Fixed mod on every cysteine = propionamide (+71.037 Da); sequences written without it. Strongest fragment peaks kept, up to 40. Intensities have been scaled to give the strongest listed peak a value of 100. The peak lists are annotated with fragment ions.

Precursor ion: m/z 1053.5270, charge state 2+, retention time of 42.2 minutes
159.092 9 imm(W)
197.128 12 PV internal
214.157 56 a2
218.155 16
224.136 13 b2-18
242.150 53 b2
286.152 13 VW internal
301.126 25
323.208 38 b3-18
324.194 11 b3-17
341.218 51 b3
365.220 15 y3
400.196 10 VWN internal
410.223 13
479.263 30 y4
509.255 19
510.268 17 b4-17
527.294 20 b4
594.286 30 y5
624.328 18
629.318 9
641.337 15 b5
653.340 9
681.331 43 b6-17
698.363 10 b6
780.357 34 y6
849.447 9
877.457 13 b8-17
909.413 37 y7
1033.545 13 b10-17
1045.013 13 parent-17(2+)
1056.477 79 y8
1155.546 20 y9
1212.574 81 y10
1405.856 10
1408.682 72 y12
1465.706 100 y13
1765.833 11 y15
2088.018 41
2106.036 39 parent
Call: QIVWNGPVGVFEWDNFAK, very high, 99%
Chemical formula: C101H140N24O26 | Intensity explained: 85% | Species: Dicentrarchus labrax | Neutral mass: 2105.039 Da

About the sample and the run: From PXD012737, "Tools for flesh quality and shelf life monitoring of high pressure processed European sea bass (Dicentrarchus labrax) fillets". Organism of origin: Dicentrarchus labrax. Recorded for this sample: run type: pooled QC. Proteins were cut into peptides with trypsin. The instrument in this experiment was TripleTOF 5600.